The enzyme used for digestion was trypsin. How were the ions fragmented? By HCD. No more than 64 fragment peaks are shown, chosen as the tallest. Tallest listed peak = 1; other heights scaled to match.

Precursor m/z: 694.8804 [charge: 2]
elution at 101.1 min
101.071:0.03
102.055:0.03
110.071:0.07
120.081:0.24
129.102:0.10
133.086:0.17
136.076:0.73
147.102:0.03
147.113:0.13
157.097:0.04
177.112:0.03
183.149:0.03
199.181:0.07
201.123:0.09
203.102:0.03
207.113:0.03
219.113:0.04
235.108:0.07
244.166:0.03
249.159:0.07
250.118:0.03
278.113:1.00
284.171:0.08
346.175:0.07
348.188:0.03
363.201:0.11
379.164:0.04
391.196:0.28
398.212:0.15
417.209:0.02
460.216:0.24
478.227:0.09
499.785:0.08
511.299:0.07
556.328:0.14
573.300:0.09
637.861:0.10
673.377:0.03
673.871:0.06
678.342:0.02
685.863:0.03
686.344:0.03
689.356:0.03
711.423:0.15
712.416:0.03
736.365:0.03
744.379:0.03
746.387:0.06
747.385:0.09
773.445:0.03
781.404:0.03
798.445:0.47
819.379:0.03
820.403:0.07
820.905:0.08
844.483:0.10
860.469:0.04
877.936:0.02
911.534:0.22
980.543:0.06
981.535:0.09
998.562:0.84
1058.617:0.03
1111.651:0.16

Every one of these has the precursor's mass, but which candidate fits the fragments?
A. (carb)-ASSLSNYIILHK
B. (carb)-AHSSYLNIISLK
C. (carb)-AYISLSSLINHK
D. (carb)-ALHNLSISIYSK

C fits best. For the b and y ions, the match counts are 3 for A, 2 for B, 16 for C and 2 for D.

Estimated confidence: very high, 99%
Peak annotations: 110.071 imm H, 129.102 y1-H2O, 136.076 imm Y, 147.113 y1, 201.123 IS internal, 250.118 a2, 278.113 b2, 284.171 y2, 363.201 a3, 391.196 b3, 398.212 y3, 460.216 b4-H2O, 478.227 b4, 499.785 y9++, 511.299 y4, 556.328 y10++, 573.300 b5-H2O, 637.861 y11++, 678.342 b6, 685.863 precursor-H2O++, 711.423 y6, 798.445 y7, 911.534 y8, 980.543 y9-H2O, 981.535 y9-NH3, 998.562 y9, 1111.651 y10